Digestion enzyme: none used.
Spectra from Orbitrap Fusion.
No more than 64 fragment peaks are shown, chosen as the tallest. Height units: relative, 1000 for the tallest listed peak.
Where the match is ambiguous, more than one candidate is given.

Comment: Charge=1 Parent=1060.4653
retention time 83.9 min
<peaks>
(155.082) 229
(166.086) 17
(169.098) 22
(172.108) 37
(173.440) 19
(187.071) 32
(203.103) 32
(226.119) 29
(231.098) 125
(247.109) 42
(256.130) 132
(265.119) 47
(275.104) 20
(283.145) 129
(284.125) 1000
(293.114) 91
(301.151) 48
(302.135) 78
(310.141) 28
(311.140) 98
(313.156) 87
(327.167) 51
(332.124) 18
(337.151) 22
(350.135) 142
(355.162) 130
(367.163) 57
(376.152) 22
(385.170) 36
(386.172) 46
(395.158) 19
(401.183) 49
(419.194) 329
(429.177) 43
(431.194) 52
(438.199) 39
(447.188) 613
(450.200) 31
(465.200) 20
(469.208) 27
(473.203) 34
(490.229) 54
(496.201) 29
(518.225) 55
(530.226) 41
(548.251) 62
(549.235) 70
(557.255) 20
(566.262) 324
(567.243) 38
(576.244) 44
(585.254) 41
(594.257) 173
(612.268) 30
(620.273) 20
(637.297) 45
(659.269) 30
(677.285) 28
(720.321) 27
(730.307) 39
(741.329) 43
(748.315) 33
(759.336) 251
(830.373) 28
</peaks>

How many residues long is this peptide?
The peptide has 9 residues.

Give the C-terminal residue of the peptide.
Phenylalanine [F].

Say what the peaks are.
166.09 y1; 313.16 y2; 759.34 y6; 830.37 y7; 231.10 b2; 302.14 b3; 585.25 b6; 748.32 b7; 741.33 y6-H2O; 438.20 b5-H2O; 567.24 b6-H2O; 730.31 b7-H2O; 203.10 a2; 557.26 a6; 720.32 a7

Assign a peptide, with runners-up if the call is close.
TEAPGEYFF (high)

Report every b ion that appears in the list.
b2, b3, b6 and b7.

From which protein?
Inosine-5'-monophosphate dehydrogenase 1 (IMPDH1, P20839), residues 394 to 402; the same sequence is also encoded elsewhere (other genes: 1).

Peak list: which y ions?
y1, y2, y6 and y7.